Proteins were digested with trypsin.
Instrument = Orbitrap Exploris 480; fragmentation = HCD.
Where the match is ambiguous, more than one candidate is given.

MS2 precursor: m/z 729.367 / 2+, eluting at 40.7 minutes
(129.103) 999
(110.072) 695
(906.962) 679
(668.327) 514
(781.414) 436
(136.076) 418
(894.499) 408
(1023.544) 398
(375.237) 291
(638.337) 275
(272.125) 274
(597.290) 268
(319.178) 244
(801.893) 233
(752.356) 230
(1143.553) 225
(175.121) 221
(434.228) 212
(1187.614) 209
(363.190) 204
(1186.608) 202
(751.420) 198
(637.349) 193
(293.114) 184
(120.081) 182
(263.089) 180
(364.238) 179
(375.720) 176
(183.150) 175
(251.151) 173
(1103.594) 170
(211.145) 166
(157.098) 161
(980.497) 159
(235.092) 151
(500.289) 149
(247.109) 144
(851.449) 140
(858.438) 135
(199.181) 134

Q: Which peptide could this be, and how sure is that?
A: GDVYELIAYATDK
Certainty: 0.99
Other contenders: -

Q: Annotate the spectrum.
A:
* 129.103 = y1-H2O
* 136.076 = immonium Y
* 272.125 = b3
* 363.190 = y3
* 434.228 = y4
* 597.290 = y5
* 668.327 = y6
* 781.414 = y7
* 894.499 = y8
* 1023.544 = y9
* 1186.608 = y10
* 1187.614 = y10 isotope

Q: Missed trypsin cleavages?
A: None were missed.

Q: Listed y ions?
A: y3, y4, y5, y6, y7, y8, y9 and y10.

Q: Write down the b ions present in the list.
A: b3.